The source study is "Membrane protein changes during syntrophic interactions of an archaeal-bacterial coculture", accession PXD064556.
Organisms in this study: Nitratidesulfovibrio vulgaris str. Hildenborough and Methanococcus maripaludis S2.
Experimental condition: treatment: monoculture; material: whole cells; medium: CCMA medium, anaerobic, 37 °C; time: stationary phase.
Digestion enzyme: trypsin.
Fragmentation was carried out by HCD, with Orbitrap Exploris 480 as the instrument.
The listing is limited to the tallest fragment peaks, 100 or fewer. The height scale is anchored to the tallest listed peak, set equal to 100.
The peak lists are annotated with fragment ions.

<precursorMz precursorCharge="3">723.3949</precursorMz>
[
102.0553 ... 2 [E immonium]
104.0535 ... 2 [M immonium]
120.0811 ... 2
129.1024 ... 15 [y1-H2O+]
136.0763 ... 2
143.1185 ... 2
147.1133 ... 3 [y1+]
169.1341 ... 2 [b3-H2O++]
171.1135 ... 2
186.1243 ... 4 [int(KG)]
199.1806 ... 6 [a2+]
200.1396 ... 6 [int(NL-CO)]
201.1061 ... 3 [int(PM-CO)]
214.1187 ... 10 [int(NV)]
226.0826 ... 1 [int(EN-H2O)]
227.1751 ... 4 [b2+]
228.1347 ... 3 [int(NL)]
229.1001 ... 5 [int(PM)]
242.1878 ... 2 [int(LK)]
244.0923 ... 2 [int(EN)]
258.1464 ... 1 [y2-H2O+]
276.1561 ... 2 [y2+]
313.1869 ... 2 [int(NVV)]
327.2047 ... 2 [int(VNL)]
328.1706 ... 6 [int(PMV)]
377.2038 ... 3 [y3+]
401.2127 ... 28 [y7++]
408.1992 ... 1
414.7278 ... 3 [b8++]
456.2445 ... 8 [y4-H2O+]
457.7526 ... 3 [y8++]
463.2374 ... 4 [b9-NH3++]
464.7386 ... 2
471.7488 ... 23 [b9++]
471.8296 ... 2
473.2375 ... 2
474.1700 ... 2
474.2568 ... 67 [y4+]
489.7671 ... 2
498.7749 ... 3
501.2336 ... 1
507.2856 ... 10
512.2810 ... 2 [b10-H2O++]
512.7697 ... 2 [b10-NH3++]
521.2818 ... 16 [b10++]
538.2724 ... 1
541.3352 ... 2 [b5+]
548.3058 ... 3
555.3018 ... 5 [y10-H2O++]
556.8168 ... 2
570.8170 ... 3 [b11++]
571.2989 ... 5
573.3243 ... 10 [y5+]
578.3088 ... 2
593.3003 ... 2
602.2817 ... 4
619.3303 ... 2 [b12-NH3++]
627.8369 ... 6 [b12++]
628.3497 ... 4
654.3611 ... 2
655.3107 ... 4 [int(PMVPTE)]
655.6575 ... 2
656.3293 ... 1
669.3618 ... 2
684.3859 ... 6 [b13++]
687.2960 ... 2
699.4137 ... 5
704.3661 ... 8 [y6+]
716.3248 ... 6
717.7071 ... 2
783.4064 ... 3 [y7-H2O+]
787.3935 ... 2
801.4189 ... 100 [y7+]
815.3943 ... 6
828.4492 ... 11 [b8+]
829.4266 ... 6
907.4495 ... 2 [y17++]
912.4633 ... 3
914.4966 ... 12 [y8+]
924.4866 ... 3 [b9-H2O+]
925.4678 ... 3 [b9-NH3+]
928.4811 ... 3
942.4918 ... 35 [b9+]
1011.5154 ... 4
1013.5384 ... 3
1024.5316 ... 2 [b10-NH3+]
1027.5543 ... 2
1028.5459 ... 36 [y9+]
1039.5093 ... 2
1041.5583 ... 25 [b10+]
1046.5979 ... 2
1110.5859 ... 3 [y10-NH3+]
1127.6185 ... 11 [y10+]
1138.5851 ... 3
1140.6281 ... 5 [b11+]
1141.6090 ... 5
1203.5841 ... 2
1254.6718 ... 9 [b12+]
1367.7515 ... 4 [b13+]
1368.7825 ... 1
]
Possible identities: {"ILKGESAENVVNLPMVPTEK": "secure, 99%"}
Molecular formula: C95H162N24O31S
Theoretical neutral mass: 2167.1559 Da
Matched intensity: 82%
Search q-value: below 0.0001
Source protein: D-3-phosphoglycerate dehydrogenase (serA, Q6LWW6)
Protein's organism: Methanococcus maripaludis
Neutral mass: 2167.163 Da
Order taken from the database: G4-E5, S6-E8